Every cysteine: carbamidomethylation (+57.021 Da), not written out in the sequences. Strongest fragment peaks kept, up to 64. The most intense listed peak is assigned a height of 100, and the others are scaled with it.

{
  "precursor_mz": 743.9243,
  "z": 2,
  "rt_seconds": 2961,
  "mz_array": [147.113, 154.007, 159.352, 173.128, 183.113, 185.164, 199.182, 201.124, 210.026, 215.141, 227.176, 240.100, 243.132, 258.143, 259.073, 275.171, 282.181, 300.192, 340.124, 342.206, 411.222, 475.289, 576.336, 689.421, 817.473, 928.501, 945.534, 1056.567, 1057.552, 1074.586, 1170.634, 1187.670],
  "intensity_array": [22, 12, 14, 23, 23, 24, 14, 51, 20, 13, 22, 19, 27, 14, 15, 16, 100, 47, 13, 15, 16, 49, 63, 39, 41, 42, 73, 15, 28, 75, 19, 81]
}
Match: ISVLEQQLTSLQK (0.99)
Error: -4.2 ppm
Bond coverage: 10 of 12
Observed mass: 1485.834 Da
Residues the ladder does not order: I1-S2, S10-L11
Fragment assignments:
147.113	y(1)
173.128	a(2)
183.113	b(2)-18
201.124	b(2)
215.141	int LT
243.132	int LE
258.143	y(2)-17
275.171	y(2)
282.181	b(3)-18
300.192	b(3)
475.289	y(4)
576.336	y(5)
689.421	y(6)
817.473	y(7)
928.501	y(8)-17
945.534	y(8)
1056.567	y(9)-18
1057.552	y(9)-17
1074.586	y(9)
1170.634	y(10)-17
1187.670	y(10)

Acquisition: The digest was prepared with trypsin. Peptides were fragmented with HCD and the spectra were recorded on Q Exactive.